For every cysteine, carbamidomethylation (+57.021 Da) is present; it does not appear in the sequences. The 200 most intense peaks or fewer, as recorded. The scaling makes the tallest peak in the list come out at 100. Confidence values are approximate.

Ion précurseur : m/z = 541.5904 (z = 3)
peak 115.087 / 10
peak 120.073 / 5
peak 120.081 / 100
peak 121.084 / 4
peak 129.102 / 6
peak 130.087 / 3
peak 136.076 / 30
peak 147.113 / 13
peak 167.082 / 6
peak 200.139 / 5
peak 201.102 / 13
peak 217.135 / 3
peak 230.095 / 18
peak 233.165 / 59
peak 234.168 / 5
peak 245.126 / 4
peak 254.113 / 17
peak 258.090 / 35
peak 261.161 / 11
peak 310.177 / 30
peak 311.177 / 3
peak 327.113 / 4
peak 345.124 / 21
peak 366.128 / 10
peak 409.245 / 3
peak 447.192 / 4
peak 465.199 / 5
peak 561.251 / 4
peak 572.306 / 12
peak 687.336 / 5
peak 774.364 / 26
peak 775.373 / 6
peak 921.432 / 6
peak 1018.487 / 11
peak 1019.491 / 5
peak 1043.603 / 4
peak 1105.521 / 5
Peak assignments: 147.113 = y1 | 310.177 = y2 | 409.245 = y3 | 572.306 = y4 | 687.336 = y5 | 774.364 = y6 | 921.432 = y7 | 1018.487 = y8 | 1105.521 = y9 | 261.161 = b2 | 129.102 = y1-H2O | 130.087 = y1-NH3 | 233.165 = a2 | 230.095 = int. PC-CO | 258.090 = int. PC | 327.113 = int. PCS-H2O | 345.124 = int. PCS | 366.128 = int. SDY | 465.199 = int. SDYV | 120.081 = imm. F | 136.076 = imm. Y | 121.084 = imm. F M+1 | 234.168 = a2 M+1 | 311.177 = y2 M+1 | 775.373 = y6 M+1 | 1019.491 = y8 M+1
Interpretation: FIPCSPFSDYVYK [almost certain]
Mods: only the fixed ones
Elemental formula: C78H107N15O21S
Bonds covered: 10 of 12
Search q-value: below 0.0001
Organism: Mus musculus
Neutral mass: 1621.749 Da
Order not shown by the fragments: F1-I2, P3-C4

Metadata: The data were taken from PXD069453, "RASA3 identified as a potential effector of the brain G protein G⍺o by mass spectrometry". Source organism: Mus musculus. The sample: material: whole brain lysate immunoprecipitate; treatment: control IgG IP; extract: gel plug in-gel tryptic digest. Digestion protease: trypsin. Data acquired on Q Exactive Plus.